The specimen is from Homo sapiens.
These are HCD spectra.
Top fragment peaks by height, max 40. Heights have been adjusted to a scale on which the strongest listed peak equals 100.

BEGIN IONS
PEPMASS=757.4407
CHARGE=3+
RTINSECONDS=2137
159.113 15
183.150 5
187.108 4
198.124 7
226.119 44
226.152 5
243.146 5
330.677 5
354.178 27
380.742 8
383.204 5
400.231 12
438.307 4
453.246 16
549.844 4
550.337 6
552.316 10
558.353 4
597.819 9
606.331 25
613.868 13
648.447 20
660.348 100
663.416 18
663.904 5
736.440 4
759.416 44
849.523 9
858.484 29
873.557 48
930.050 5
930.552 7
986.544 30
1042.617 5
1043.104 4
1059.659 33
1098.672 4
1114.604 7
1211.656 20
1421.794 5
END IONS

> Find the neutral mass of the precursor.
By the relation M = (m/z − 1.00728) × 3, M is 2269.300 Da.

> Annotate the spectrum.
a2 (159.11) | b2 (187.11) | internal-PQ-28 (198.12) | internal-PQ (226.12) | y5(2+) (330.68) | internal-PQQ (354.18) | y3-17 (383.20) | y3 (400.23) | internal-PKVL (438.31) | internal-PQQV (453.25) | internal-PQPKV (550.34) | internal-PQQVV (552.32) | y10-17(2+) (597.82) | y10(2+) (606.33) | internal-PKVLPI (648.45) | y5 (660.35) | internal-PQPKVL (663.42) | b7 (736.44) | y6 (759.42) | b8 (849.52) | y7 (858.48) | y16(2+) (930.05) | y16(2+) isotope (930.55) | y8 (986.54) | b10 (1059.66) | y9 (1114.60) | y10 (1211.66) | y12 (1421.79)

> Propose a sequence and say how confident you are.
SVPQPKVLPIPQQVVPYPQR
Confidence: 0.99